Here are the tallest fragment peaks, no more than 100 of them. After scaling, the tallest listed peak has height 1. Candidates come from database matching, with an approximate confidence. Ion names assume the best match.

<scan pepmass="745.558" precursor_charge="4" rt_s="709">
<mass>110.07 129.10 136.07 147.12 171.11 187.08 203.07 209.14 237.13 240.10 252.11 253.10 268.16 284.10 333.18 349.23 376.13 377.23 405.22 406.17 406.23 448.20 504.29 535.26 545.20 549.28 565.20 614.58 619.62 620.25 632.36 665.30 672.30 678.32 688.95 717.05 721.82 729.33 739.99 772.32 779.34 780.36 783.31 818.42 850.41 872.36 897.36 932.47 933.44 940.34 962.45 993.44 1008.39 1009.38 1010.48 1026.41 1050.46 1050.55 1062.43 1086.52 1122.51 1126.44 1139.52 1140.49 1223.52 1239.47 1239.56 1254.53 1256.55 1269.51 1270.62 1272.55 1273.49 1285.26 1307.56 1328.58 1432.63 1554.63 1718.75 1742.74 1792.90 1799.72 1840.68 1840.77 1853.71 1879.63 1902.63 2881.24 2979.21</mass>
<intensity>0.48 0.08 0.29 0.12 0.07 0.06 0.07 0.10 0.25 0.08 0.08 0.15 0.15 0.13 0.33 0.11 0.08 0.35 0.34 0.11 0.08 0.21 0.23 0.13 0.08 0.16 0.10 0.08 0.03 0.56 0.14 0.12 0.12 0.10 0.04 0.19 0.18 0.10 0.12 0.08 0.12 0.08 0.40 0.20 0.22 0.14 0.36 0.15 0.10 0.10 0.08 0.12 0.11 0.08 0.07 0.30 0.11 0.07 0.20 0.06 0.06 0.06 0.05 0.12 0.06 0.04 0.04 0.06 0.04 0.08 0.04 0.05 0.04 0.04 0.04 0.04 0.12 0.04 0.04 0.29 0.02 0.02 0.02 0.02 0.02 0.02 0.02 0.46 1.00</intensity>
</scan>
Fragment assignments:
  110.07 imm H
  129.10 y(1)-18
  136.07 imm Y
  268.16 b(3)-98
  333.18 y(3)
  405.22 b(4)-98
  448.20 y(4)
  504.29 b(5)-98
  535.26 b(10)-98^2
  545.20 int. EYHD
  620.25 y(6)
  632.36 b(6)-98
  783.31 y(7)
  818.42 b(8)-98
  897.36 y(8)
  932.47 b(9)-98
  1008.39 y(9)-18
  1009.38 y(9)-17
  1026.41 y(9)
  1254.53 y(11)
  1307.56 y(22)^2
  1554.63 y(13)
  1742.74 b(15)-98
  2979.21 precursor
Top candidate: S[Phospho]VVHVQADNHEEYHDLENYGDDGEK
Conf.: 99%
Modifications: phosphorylation on S1; Molecular formula: C122H176N35O51P; Monoisotopic mass: 2978.1992 Da; Matched intensity: 49%; Bond coverage: 9 of 24; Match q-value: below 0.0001

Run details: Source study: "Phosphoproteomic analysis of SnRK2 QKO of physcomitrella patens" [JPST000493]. Sample conditions: organism: Physcomitrella patens. The peptides come from proteins digested with trypsin. Run on TripleTOF 5600.